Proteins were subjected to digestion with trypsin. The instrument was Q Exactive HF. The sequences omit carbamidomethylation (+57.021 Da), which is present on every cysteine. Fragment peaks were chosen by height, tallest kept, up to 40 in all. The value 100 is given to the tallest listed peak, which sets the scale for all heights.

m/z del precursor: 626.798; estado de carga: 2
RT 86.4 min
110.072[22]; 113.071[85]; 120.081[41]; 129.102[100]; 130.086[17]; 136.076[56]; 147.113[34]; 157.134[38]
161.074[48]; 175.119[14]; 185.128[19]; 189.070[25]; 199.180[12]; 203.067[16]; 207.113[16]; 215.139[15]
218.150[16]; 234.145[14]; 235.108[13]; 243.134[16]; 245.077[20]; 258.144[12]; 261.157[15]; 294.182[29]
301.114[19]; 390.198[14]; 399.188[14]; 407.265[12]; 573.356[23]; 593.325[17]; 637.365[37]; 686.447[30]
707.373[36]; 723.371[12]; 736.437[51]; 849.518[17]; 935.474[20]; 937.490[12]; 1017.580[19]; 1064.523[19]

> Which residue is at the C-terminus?
Lysine, K.

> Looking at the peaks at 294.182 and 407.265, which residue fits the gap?
That is a gap of 113.083, so it matches leucine or isoleucine (L/I) (residue mass 113.084).

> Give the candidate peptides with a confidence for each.
GMEDINGEIFK (confidence 99%)

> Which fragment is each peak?
147.113 = y(1), 294.182 = y(2), 407.265 = y(3), 593.325 = y(5), 707.373 = y(6), 935.474 = y(8), 1064.523 = y(9), 189.070 = b(2), 129.102 = y(1)-18, 130.086 = y(1)-17, 161.074 = a(2), 301.114 = NGE internal, 120.081 = imm(F)

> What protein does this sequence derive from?
Uncharacterized protein (HCBAA847_1116, A0AAI8QH44), residues 45 to 55; it is shared, with other genes numbering 1.